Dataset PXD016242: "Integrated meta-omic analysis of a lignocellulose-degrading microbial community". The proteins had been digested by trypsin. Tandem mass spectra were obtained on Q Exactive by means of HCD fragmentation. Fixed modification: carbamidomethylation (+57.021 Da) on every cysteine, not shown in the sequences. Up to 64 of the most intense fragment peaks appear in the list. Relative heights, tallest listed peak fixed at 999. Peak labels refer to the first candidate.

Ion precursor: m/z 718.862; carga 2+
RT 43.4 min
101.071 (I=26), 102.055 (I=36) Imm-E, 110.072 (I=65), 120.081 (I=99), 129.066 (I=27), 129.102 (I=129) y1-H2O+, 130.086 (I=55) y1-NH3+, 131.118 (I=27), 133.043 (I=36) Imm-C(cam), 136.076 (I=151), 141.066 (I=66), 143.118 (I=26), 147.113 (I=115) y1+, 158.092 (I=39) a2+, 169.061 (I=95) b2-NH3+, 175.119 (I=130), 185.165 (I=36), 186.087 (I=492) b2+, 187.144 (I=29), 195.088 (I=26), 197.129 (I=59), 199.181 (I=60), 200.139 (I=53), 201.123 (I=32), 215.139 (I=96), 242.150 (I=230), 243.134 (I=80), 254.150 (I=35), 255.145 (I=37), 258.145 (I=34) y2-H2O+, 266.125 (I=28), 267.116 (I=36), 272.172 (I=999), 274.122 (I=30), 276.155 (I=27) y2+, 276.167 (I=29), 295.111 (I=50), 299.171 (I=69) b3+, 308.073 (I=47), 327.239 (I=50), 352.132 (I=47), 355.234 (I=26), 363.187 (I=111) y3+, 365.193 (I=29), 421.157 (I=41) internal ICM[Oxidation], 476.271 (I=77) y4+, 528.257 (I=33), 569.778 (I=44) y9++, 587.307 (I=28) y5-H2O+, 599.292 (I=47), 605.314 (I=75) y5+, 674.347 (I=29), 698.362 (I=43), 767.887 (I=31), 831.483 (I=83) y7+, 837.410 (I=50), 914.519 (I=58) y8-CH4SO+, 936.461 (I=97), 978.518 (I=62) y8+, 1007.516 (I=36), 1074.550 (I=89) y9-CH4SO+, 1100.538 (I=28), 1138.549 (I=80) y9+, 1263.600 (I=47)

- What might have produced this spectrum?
  ANICM[Oxidation]ILELSEK [high, 99%]